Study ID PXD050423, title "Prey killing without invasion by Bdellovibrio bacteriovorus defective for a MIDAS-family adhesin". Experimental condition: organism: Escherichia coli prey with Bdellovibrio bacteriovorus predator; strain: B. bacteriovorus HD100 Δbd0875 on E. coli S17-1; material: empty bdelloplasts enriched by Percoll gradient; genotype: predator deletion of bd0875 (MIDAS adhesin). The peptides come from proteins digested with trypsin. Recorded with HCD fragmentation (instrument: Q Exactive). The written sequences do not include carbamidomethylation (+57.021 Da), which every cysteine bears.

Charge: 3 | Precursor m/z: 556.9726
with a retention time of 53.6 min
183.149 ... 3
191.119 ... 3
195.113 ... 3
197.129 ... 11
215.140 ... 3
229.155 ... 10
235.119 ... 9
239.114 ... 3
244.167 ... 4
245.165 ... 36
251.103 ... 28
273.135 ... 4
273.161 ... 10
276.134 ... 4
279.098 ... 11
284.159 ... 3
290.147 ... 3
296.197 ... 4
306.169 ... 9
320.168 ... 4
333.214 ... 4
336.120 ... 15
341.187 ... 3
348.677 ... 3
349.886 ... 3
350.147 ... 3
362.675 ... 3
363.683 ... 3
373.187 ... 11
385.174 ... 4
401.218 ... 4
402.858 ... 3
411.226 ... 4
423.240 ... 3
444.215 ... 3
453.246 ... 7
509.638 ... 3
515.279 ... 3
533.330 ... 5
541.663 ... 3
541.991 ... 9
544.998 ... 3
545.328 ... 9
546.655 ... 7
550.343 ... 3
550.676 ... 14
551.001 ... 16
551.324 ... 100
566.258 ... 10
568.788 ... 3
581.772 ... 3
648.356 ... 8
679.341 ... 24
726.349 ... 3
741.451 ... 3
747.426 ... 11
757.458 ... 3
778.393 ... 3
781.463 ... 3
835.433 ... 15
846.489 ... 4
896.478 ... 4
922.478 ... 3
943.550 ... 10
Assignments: {"333.21": "y3", "533.33": "y5", "648.36": "y6", "747.43": "y7", "846.49": "y8", "943.55": "y9", "515.28": "y14^3", "273.16": "b2", "401.22": "b3", "320.17": "b5^2", "726.35": "b6", "363.68": "b6^2", "922.48": "b8", "568.79": "b10^2", "229.16": "y2-NH3", "215.14": "y4-NH3^2", "245.17": "a2", "284.16": "internal-SPV", "296.20": "internal-PVV", "411.23": "internal-PVVD"}
Possible sequences:
1. (+26.02)-VFQTHSPVVDSISVK, 85%
2. other, 15%
Mods: an acetaldehyde adduct on the N-terminus | Error: +4.6 ppm | Share of listed intensity explained: 26% | Bonds covered: 10 of 14 | Measured neutral mass: 1667.896 Da | Residues the ladder does not order: T4-H5, S11-I12, S13-K15